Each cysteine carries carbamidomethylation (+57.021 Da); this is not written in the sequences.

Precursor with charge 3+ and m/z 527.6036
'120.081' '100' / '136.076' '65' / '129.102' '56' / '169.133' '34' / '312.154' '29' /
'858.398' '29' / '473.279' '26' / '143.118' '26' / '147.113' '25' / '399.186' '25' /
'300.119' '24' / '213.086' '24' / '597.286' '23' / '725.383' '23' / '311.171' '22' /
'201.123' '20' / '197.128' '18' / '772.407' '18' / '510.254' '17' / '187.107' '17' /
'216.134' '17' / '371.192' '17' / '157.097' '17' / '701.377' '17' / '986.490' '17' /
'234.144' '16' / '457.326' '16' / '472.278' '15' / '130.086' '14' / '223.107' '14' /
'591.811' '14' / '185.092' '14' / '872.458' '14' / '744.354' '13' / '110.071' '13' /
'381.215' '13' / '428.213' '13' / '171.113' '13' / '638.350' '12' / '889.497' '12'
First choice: KSPDVPVNFSEFSK, probability 45%; alternatively SPDVPVNFSEFSKK, probability 40%
Neutral mass: 1579.789 Da
Assignments, assuming the first:
'120.081' '100' [immonium F] / '136.076' '65' [?] / '129.102' '56' [y1-H2O] / '169.133' '34' [?] / '312.154' '29' [internal-PDV] /
'858.398' '29' [y7] / '473.279' '26' [?] / '143.118' '26' [?] / '147.113' '25' [y1] / '399.186' '25' [internal-SPDV] /
'300.119' '24' [internal-SPD] / '213.086' '24' [?] / '597.286' '23' [y5] / '725.383' '23' [?] / '311.171' '22' [internal-PVN] /
'201.123' '20' [?] / '197.128' '18' [?] / '772.407' '18' [?] / '510.254' '17' [y4] / '187.107' '17' [?] /
'216.134' '17' [b2] / '371.192' '17' [?] / '157.097' '17' [b3²⁺] / '701.377' '17' [?] / '986.490' '17' [?] /
'234.144' '16' [y2] / '457.326' '16' [?] / '472.278' '15' [?] / '130.086' '14' [y1-NH3] / '223.107' '14' [?] /
'591.811' '14' [?] / '185.092' '14' [?] / '872.458' '14' [?] / '744.354' '13' [y6] / '110.071' '13' [?] /
'381.215' '13' [y3] / '428.213' '13' [b4] / '171.113' '13' [?] / '638.350' '12' [?] / '889.497' '12' [?]

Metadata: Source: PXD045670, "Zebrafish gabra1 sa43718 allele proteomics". Material from Danio rerio was analysed. Proteomics of whole brain homogenates from zebrafish larvae carrying the gabra1 sa43718 nonsense allele compared with wildtype siblings. Pools of nine brains per genotype with two biological replicates were analysed to find proteins with abnormal expression after loss of gabra1 function. Experimental condition: material: whole brain homogenate. Protease for the digest: trypsin. Acquisition was done on Q Exactive.